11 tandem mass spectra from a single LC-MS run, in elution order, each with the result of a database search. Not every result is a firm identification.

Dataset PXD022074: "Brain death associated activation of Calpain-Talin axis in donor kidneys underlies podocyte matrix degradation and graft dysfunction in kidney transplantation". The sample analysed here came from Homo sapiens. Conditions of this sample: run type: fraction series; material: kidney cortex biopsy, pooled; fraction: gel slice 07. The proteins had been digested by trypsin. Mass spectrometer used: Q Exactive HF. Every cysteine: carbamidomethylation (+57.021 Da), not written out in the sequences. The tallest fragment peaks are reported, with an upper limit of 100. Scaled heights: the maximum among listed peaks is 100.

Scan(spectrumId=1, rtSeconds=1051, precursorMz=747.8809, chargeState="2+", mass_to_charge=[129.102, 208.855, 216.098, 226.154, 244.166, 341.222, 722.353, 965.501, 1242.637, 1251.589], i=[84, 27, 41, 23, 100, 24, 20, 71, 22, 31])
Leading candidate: SQEGKPKEHTEPK (confidence 90%)
Order not fixed by the main ion series: S1-Q2, E3-K5, P6-E11, P12-K13
Ions assigned: 129.102 is y1-H2O+ | 216.098 is b2+ | 226.154 is y2-H2O+ | 244.166 is y2+ | 722.353 is y6-H2O+ | 965.501 is y8+ | 1251.589 is b11+

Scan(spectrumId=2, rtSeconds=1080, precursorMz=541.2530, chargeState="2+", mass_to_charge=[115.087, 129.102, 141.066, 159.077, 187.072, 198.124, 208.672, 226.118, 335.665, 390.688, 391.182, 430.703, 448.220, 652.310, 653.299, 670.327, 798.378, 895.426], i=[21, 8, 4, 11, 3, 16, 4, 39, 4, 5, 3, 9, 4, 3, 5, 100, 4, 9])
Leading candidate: GEPQPSSHSR (confidence 90%)
Order not fixed by the main ion series: G1-E2, P5-R10
Ions assigned: 159.077 is a2+ | 187.072 is b2+ | 198.124 is int(PQ-CO) | 226.118 is int(PQ) | 335.665 is y6++ | 390.688 is y7-H2O++ | 391.182 is y7-NH3++ | 448.220 is y8++ | 652.310 is y6-H2O+ | 653.299 is y6-NH3+ | 670.327 is y6+ | 798.378 is y7+ | 895.426 is y8+

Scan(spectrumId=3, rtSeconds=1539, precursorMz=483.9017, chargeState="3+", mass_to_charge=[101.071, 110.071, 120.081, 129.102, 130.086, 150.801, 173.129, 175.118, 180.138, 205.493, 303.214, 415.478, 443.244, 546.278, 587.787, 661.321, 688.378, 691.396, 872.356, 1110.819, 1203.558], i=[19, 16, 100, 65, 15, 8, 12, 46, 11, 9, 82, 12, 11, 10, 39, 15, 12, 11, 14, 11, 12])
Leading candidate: GAFCEVRPDDKR (confidence 90%)
Order not fixed by the main ion series: G1-A2, C4-E5, V6-D10
Ions assigned: 101.071 is a2+ | 120.081 is F immonium | 175.118 is y1+ | 303.214 is y2+ | 443.244 is y7++ | 587.787 is y9++ | 661.321 is y10++

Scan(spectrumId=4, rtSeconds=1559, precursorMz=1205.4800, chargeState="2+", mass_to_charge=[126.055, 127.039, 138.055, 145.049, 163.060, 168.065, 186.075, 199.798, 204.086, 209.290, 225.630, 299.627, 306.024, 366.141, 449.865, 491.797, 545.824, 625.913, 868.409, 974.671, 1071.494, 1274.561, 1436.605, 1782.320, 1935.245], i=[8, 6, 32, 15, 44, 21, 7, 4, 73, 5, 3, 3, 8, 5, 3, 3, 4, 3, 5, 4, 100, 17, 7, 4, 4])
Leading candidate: unidentified

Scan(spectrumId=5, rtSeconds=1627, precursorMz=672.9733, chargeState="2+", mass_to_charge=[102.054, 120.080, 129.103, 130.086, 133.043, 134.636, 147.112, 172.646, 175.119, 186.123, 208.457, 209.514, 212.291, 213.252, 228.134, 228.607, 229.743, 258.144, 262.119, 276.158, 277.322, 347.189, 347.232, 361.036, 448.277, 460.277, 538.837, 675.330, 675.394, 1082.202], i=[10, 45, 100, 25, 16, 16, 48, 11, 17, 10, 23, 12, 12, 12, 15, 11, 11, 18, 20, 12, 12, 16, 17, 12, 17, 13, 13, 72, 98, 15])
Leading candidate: unidentified

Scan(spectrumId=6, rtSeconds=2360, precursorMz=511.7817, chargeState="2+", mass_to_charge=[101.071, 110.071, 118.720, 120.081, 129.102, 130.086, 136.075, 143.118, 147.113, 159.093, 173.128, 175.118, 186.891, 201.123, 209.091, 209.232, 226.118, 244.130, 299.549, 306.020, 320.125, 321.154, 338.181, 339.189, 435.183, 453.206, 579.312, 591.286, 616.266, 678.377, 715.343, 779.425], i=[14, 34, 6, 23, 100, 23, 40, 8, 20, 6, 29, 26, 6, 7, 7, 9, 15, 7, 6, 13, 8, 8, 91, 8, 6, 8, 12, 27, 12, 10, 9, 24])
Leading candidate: no peptide assigned

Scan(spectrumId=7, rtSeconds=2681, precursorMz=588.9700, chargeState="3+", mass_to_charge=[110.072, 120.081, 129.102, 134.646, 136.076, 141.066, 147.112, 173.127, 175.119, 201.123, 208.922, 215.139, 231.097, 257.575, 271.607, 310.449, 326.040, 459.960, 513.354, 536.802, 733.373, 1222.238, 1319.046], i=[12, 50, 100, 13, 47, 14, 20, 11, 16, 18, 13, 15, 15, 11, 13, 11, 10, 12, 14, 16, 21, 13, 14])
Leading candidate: no peptide assigned

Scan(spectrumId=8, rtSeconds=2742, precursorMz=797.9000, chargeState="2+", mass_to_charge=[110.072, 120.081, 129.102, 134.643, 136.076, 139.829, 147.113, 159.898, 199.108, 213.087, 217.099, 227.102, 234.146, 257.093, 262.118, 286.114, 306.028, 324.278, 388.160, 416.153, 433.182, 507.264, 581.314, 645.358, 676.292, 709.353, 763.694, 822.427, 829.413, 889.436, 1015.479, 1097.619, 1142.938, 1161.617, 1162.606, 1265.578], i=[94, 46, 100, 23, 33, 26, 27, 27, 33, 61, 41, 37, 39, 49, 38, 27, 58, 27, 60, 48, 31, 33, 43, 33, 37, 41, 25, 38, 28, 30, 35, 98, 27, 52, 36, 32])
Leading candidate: no reliable match

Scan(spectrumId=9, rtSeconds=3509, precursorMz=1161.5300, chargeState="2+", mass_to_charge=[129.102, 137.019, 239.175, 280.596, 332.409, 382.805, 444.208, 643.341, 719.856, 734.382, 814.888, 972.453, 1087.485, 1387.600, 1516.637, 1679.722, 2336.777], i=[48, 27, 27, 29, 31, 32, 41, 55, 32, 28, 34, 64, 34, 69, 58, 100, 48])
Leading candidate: SALGDKAYEWNDNEMYLFR (confidence 90%)
Order not fixed by the main ion series: S1-D5, K6-A7, W10-N11, N13-R19
Ions assigned: 444.208 is b5+ | 643.341 is b7+ | 972.453 is y7+ | 1087.485 is y8+ | 1387.600 is y10+ | 1516.637 is y11+ | 1679.722 is y12+

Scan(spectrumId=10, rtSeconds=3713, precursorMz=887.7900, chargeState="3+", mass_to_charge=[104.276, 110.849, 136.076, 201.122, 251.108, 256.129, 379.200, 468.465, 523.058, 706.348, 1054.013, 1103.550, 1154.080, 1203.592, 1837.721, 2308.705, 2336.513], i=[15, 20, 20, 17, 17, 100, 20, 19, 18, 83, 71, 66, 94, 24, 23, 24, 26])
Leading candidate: no peptide assigned

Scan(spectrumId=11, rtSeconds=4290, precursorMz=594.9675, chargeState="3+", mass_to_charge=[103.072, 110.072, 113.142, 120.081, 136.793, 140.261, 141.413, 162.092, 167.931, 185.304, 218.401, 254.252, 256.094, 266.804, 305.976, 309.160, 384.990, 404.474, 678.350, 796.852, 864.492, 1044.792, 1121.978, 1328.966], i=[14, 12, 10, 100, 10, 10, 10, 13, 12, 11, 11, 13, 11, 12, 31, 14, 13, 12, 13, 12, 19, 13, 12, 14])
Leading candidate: no reliable match